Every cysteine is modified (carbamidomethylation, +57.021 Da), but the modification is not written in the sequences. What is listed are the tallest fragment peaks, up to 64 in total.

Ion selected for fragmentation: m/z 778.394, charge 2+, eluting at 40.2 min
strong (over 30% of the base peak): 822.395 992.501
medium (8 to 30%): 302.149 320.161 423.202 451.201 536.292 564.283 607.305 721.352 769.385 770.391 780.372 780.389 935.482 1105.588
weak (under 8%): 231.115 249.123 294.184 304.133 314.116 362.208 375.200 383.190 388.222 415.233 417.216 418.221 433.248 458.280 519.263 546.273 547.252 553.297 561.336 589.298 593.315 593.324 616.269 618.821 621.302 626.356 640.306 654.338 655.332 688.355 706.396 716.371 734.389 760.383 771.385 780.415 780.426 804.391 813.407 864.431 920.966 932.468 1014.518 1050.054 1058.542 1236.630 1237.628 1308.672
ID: FTAMLGITNPTDFK [favoured]; or FTAMLGLTNPTDFK [outside chance]
The sequence fits with Ile and with Leu.
Fragment ions (top candidate): b2-H2O (231.115), b2 (249.123), y2 (294.184), b3-H2O (302.149), TAM internal (304.133), b3 (320.161), MLGI internal (415.233), TAML internal (417.216), a4 (423.202), b4 (451.201), a5 (536.292), b5-H2O (546.273), y10++ (553.297), b5 (564.283), y5-H2O (589.298), a6 (593.315), y5 (607.305), y11++ (618.821), b6 (621.302), y12++ (654.338), a7 (706.396), b7-H2O (716.371), y6 (721.352), b7 (734.389), p-H2O++ (769.385), y7-H2O (804.391), y7 (822.395), y8 (935.482), y9 (992.501), y10 (1105.588), y11 (1236.630), y11 iso1 (1237.628)

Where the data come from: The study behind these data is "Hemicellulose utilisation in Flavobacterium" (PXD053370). This sample is of Flavobacterium sp. F52 origin. Conditions of this sample: material: whole cells; medium: minimal A medium with glucose. Enzyme used for proteolysis: trypsin. The instrument was Orbitrap Fusion.